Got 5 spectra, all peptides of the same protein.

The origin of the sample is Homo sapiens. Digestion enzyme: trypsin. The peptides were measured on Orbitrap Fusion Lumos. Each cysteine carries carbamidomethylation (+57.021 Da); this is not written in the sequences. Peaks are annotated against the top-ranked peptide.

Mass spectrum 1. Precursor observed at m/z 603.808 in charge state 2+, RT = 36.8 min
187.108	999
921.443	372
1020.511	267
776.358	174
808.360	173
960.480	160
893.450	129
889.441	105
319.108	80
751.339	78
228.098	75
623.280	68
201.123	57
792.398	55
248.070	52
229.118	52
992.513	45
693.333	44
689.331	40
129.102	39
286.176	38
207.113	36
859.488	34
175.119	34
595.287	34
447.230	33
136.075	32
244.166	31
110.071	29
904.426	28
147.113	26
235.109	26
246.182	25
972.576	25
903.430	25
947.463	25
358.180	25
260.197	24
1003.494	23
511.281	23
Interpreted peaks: 187.108 -> y2 +PA | 286.176 -> y3 +V | 229.118 -> b2 +VE | 623.280 -> b6 | 751.339 -> b7 +Q | 808.360 -> b8 +G | 921.443 -> b9 +I | 1020.511 -> b10 +V | 903.430 -> b9-H2O | 1003.494 -> b10-NH3 | 201.123 -> a2 | 595.287 -> a6 | 893.450 -> a9 | 992.513 -> a10 | 110.071 -> imm(H) | 904.426 -> b9-H2O isotope
First choice: VEAADHQGIVPA
Estimated confidence: very high, 99%

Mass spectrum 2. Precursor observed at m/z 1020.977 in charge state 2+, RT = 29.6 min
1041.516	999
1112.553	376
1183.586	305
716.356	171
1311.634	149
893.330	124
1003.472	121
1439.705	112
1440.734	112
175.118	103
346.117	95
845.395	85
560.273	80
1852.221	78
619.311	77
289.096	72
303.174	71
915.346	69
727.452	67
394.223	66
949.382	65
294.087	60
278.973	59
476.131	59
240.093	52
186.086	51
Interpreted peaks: 175.118 -> y1 +R | 303.174 -> y2 +Q | 560.273 -> y5 +AGE | 716.356 -> y7 +GV | 845.395 -> y8 +E | 1041.516 -> y10 +PV | 1112.553 -> y11 +A | 1183.586 -> y12 +A | 1311.634 -> y13 +Q | 1439.705 -> y14 +Q | 186.086 -> b2 +NA | 346.117 -> b3 +C
First choice: NACQQQQAAPVEGVAGEQR
Estimated confidence: very high, 99%

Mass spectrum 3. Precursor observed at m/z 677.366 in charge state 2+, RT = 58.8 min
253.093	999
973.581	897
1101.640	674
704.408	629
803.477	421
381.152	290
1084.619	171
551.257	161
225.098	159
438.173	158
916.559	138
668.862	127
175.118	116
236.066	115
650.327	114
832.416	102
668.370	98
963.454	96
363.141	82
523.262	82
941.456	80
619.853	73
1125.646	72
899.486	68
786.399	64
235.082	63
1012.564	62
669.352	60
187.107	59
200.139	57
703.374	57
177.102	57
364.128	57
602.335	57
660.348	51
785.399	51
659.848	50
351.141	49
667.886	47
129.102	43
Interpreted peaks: 175.118 -> y1 +R | 704.408 -> y6 | 803.477 -> y7 +V | 916.559 -> y8 +I | 973.581 -> y9 +G | 1101.640 -> y10 +Q | 619.853 -> y11++ +H | 253.093 -> b2 +DH | 381.152 -> b3 +Q | 438.173 -> b4 +G | 551.257 -> b5 +I | 650.327 -> b6 +V | 1084.619 -> y10-NH3 | 235.082 -> b2-H2O | 363.141 -> b3-H2O | 364.128 -> b3-NH3 | 225.098 -> a2 | 523.262 -> a5
First choice: DHQGIVPAVYVR
Estimated confidence: very high, 99%

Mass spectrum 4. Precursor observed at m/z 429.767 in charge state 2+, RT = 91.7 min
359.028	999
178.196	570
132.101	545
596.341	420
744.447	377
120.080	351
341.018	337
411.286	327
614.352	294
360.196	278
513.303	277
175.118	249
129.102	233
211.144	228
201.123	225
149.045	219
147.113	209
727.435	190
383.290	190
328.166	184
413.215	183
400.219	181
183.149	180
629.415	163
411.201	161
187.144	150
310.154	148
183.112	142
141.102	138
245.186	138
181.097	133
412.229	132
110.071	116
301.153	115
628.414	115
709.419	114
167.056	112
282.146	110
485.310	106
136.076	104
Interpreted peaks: 132.101 -> y1 +L | 245.186 -> y2 +L | 301.153 -> b3 +KGD | 400.219 -> b4 +V | 513.303 -> b5 +L | 614.352 -> b6 +T | 727.435 -> b7 +L | 596.341 -> b6-H2O | 709.419 -> b7-H2O | 485.310 -> a5
First choice: KGDVLTLL
Estimated confidence: very high, 99%

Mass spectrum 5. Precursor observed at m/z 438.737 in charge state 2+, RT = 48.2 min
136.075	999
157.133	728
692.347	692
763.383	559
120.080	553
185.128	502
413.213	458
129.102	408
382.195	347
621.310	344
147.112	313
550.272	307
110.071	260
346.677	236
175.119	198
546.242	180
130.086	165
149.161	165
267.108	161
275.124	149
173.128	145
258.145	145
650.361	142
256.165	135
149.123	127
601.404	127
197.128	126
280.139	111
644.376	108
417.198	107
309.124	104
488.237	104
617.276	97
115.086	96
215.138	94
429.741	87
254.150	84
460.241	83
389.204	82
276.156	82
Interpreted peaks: 147.112 -> y1 +K | 276.156 -> y2 +E | 413.213 -> y3 +H | 550.272 -> y4 +H | 621.310 -> y5 +A | 692.347 -> y6 +A | 346.677 -> y6++ | 763.383 -> y7 +A | 382.195 -> y7++ | 185.128 -> b2 +LA | 256.165 -> b3 +A | 129.102 -> y1-H2O | 130.086 -> y1-NH3 | 258.145 -> y2-H2O | 157.133 -> a2 | 267.108 -> int(HE) | 275.124 -> int(HH) | 280.139 -> int(AAH) | 417.198 -> int(AAHH) | 110.071 -> imm(H)
First choice: LAAAHHEK
Estimated confidence: very high, 99%

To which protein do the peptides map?
Spectrin alpha chain, erythrocytic 1 (SPTA1, P02549).